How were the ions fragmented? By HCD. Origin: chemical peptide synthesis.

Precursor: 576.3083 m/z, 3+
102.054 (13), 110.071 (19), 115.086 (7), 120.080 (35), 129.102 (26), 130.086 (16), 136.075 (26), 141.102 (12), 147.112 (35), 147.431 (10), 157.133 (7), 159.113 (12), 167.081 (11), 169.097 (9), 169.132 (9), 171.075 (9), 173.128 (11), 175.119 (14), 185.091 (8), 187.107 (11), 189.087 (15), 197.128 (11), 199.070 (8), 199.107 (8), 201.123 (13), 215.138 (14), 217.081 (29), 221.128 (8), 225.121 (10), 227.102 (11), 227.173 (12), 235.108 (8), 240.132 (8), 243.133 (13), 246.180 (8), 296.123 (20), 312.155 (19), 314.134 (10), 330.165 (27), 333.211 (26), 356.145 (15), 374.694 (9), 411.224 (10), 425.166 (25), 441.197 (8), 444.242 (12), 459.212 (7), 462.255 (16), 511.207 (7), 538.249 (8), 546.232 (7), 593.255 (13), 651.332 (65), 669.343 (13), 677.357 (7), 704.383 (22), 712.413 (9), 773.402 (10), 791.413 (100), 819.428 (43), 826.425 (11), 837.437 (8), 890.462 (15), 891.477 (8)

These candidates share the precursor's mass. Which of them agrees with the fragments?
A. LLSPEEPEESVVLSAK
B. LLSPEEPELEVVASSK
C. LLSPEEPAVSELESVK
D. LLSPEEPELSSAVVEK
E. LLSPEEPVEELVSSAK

Candidate C. Tally of matched b and y ions: 3 for A, 3 for B, 9 for C, 3 for D and 3 for E.

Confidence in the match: 0.99
Assigned peaks: 147.112 y(1), 246.180 y(2), 333.211 y(3), 462.255 y(4), 704.383 y(6), 791.413 y(7), 227.173 b(2), 669.343 b(6), 837.437 b(8), 129.102 y(1)-H2O, 130.086 y(1)-NH3, 444.242 y(4)-H2O, 773.402 y(7)-H2O, 651.332 b(6)-H2O, 819.428 b(8)-H2O, 296.123 internal SPE-H2O, 312.155 internal SEL-H2O, 314.134 internal SPE, 330.165 internal SEL, 356.145 internal PEE, 102.054 Imm-E